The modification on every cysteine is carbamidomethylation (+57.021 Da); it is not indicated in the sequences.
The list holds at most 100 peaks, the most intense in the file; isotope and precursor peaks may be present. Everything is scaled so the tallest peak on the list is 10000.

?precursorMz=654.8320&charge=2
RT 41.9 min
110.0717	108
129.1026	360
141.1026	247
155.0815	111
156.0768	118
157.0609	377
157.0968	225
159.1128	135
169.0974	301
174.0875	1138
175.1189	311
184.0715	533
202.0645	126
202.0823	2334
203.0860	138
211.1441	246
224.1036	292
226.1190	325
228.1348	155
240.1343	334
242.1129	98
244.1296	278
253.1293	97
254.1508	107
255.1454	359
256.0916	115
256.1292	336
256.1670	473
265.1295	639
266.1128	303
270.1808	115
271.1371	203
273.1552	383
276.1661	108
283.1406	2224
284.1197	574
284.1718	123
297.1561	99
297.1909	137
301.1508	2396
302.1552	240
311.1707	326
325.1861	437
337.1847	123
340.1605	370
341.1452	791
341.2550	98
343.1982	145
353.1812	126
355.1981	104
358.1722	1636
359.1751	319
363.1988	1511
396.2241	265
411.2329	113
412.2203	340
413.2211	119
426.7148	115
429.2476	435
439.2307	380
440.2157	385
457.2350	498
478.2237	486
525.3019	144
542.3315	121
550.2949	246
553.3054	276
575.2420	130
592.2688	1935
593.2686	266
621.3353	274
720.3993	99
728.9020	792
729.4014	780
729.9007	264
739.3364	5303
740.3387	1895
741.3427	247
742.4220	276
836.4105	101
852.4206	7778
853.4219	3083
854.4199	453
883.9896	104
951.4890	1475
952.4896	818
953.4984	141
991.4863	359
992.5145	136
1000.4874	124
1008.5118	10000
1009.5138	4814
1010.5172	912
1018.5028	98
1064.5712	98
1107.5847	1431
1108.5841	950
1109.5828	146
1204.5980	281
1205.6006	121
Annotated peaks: y1 +R at 175.1189, y2 +T at 276.1661, y3 +S at 363.1988, y4 +D at 478.2237, y5 +N at 592.2688, y6 +F at 739.3364, y7 +L at 852.4206, y7++ at 426.7148, y8 +V at 951.4890, y9 +G at 1008.5118, y10 +V at 1107.5847, b2 +NS at 202.0823, b3 +V at 301.1508, b4 +G at 358.1722, y5-NH3 at 575.2420, y9-NH3 at 991.4863, b2-H2O at 184.0715, b3-H2O at 283.1406, b4-H2O at 340.1605, b4-NH3 at 341.1452, b5-H2O at 439.2307, b5-NH3 at 440.2157, a2 at 174.0875, a3 at 273.1552, int VG-CO at 129.1026, int VG at 157.0968, int SVG-H2O at 226.1190, int SVG at 244.1296, int VGV at 256.1670, int GVL at 270.1808, int SVGV at 343.1982, b2 M+1 at 203.0860, b3 M+1 at 302.1552, b4 M+1 at 359.1751, y5 M+1 at 593.2686, y6 M+1 at 740.3387, y6 M+2 at 741.3427, y7 M+1 at 853.4219, y7 M+2 at 854.4199, y8 M+1 at 952.4896, y8 M+2 at 953.4984, y9 M+1 at 1009.5138, y9 M+2 at 1010.5172, y10 M+1 at 1108.5841, y10 M+2 at 1109.5828
Rank 1: NSVGVLFNDSTR
Estimated probability: 99%
Modified residues: none; Formula: C55H89N17O20; Theoretical neutral mass: 1307.6470 Da; Precursor error: +1.9 ppm; Cleavages seen: 10 of 11

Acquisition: Sample: Homo sapiens. Peptide fragmentation: HCD.